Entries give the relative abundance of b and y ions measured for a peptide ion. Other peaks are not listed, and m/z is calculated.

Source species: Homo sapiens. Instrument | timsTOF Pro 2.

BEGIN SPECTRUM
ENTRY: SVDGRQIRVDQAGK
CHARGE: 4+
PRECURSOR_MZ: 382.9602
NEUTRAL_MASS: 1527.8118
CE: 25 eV
| m/z (Th) | RA [%] | Ion |
| ----- | ----- | ----- |
| 359.1561 | 39.5 | b4 |
| 387.2169 | 62.6 | y7^2 |
| 443.7589 | 89.8 | y8^2 |
| 506.2883 | 72.8 | b9^2 |
| 507.7882 | 100.0 | y9^2 |
| 518.2569 | 49.7 | y5 |
| 563.8018 | 87.1 | b10^2 |
| 585.8387 | 44.9 | y10^2 |
| 617.3253 | 46.9 | y6 |
| 663.3497 | 75.5 | b12^2 |
| 671.8629 | 87.1 | y12^2 |
| 756.3999 | 72.1 | b7 |
| 886.5105 | 66.7 | y8 |
END SPECTRUM

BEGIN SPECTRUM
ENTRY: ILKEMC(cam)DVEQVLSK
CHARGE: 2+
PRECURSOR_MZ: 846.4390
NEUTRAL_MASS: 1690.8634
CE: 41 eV
| m/z (Th) | RA [%] | Ion |
| ----- | ----- | ----- |
| 347.2289 | 77.3 | y3 |
| 446.2973 | 79.0 | y4 |
| 484.3130 | 84.9 | b4 |
| 574.3559 | 90.8 | y5 |
| 615.3535 | 54.6 | b5 |
| 703.3985 | 84.0 | y6 |
| 802.4669 | 79.8 | y7 |
| 917.4938 | 74.8 | y8 |
| 989.4794 | 48.7 | b8 |
| 1077.5245 | 79.0 | y9 |
| 1208.5649 | 100.0 | y10 |
| 1246.5806 | 79.8 | b10 |
| 1337.6075 | 39.5 | y11 |
| 1345.6490 | 48.7 | b11 |
| 1465.7025 | 18.5 | y12 |
| 1545.7651 | 31.1 | b13 |
END SPECTRUM

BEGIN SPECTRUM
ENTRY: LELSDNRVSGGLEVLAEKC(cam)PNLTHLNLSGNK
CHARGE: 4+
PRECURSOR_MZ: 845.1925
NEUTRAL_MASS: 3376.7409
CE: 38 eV
| m/z (Th) | RA [%] | Ion |
| ----- | ----- | ----- |
| 243.1339 | 85.4 | b2 |
| 261.1557 | 27.5 | y2 |
| 318.1772 | 48.1 | y3 |
| 356.2180 | 41.2 | b3 |
| 405.2092 | 32.6 | y4 |
| 441.7432 | 82.0 | y8^2 |
| 443.2500 | 52.0 | b4 |
| 464.2484 | 66.9 | b8^2 |
| 492.2671 | 34.3 | y9^2 |
| 518.2933 | 26.2 | y5 |
| 548.8091 | 48.9 | y10^2 |
| 558.2770 | 26.6 | b5 |
| 564.7858 | 43.8 | b11^2 |
| 621.3279 | 51.1 | b12^2 |
| 632.3362 | 55.8 | y6 |
| 654.3569 | 54.1 | y12^2 |
| 672.3199 | 28.8 | b6 |
| 685.8492 | 96.6 | b13^2 |
| 734.3723 | 71.2 | y13^2 |
| 735.3834 | 100.0 | b14^2 |
| 745.4203 | 59.7 | y7 |
| 791.9254 | 75.5 | b15^2 |
| 798.4197 | 79.8 | y14^2 |
| 827.4440 | 42.1 | b16^2 |
| 828.4210 | 70.0 | b7 |
| 862.9410 | 43.4 | y15^2 |
| 882.4792 | 52.3 | y8 |
| 891.9653 | 38.6 | b17^2 |
| 898.4596 | 79.4 | y16^2 |
| 927.4894 | 38.6 | b8 |
| 955.0016 | 91.8 | y17^2 |
| 956.0128 | 61.4 | b18^2 |
| 983.5269 | 29.6 | y9 |
| 1004.5358 | 48.1 | y18^2 |
| 1014.5214 | 19.3 | b9 |
| 1036.0281 | 50.6 | b19^2 |
| 1069.0571 | 67.4 | y19^2 |
| 1071.5430 | 38.2 | b10 |
| 1084.5544 | 30.9 | b20^2 |
| 1096.6110 | 4.3 | y10 |
| 1125.5991 | 37.8 | y20^2 |
| 1128.5643 | 5.2 | b11 |
| 1141.5759 | 41.6 | b21^2 |
| 1154.1099 | 38.2 | y21^2 |
| 1182.6206 | 27.1 | y22^2 |
| 1198.1179 | 11.2 | b22^2 |
| 1226.1366 | 25.3 | y23^2 |
| 1241.6484 | 31.8 | b12 |
| 1248.6417 | 45.9 | b23^2 |
| 1307.7067 | 12.4 | y12 |
| 1370.6910 | 17.2 | b13 |
| 1467.7373 | 20.6 | y13 |
| 1469.7594 | 15.5 | b14 |
| 1653.8806 | 22.7 | b16 |
END SPECTRUM